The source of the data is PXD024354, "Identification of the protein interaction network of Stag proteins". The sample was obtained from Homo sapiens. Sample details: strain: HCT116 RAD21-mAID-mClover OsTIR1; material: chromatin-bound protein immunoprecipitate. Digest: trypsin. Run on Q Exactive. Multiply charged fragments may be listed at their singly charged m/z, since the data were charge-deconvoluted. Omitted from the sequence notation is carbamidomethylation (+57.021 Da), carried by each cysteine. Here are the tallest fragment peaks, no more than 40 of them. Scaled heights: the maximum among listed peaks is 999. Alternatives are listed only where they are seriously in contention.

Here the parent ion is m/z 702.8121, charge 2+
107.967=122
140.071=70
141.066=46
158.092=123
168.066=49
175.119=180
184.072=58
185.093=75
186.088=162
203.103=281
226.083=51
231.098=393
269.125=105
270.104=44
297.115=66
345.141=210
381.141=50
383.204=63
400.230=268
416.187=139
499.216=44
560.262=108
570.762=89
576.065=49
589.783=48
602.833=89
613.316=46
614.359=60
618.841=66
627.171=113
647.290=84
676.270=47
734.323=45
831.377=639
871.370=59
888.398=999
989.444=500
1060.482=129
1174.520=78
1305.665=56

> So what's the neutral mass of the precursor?
That works out to 1403.610 Da: (m/z − 1.00728) × 2.

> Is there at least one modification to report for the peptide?
No modifications to list.

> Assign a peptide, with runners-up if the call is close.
{"TENATGPSSCPQR": "almost certain, 99%"}

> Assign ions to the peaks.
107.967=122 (?)
140.071=70 (?)
141.066=46 (?)
158.092=123 (y1-NH3)
168.066=49 (?)
175.119=180 (y1)
184.072=58 (?)
185.093=75 (int(PS))
186.088=162 (int(NA))
203.103=281 (a2)
226.083=51 (?)
231.098=393 (b2)
269.125=105 (?)
270.104=44 (?)
297.115=66 (?)
345.141=210 (b3)
381.141=50 (?)
383.204=63 (y3-NH3)
400.230=268 (y3)
416.187=139 (y7^2)
499.216=44 (b5-H2O)
560.262=108 (y4)
570.762=89 (?)
576.065=49 (?)
589.783=48 (?)
602.833=89 (?)
613.316=46 (?)
614.359=60 (?)
618.841=66 (?)
627.171=113 (?)
647.290=84 (y5)
676.270=47 (?)
734.323=45 (y6)
831.377=639 (y7)
871.370=59 (y8-NH3)
888.398=999 (y8)
989.444=500 (y9)
1060.482=129 (y10)
1174.520=78 (y11)
1305.665=56 (?)

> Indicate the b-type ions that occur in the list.
b2 and b3.